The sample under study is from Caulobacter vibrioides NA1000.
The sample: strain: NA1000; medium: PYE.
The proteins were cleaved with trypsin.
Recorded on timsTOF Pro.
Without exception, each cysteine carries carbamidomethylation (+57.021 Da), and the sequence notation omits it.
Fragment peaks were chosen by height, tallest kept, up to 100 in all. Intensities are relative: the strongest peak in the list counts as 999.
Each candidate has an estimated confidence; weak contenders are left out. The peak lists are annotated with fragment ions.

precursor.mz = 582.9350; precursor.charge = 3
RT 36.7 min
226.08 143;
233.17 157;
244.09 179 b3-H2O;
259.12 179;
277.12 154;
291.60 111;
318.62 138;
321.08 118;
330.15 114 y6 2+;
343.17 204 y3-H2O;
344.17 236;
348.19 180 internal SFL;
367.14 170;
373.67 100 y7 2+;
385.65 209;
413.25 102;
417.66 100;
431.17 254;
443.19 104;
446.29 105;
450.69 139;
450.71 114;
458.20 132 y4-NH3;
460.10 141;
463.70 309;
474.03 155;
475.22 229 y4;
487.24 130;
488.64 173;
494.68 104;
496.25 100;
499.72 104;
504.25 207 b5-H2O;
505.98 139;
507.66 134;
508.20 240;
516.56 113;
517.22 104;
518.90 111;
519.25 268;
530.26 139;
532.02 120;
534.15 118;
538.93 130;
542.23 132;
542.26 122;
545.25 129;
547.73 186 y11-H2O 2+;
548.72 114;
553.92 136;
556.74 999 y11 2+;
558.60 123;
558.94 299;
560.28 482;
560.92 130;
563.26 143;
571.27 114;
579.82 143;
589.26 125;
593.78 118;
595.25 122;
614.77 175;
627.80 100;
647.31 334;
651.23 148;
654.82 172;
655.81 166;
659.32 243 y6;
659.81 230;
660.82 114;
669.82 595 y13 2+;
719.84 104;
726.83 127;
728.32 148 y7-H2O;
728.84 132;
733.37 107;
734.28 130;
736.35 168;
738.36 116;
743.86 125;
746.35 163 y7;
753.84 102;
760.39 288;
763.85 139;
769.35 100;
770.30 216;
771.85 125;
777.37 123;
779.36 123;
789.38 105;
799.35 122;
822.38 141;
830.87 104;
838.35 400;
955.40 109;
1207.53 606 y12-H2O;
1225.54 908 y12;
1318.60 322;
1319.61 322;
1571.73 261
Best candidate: SSSFLLADGVSPSNEGR + an aluminium ion in place of three protons (+23.958 Da) (site open)
Est. probability: 0.40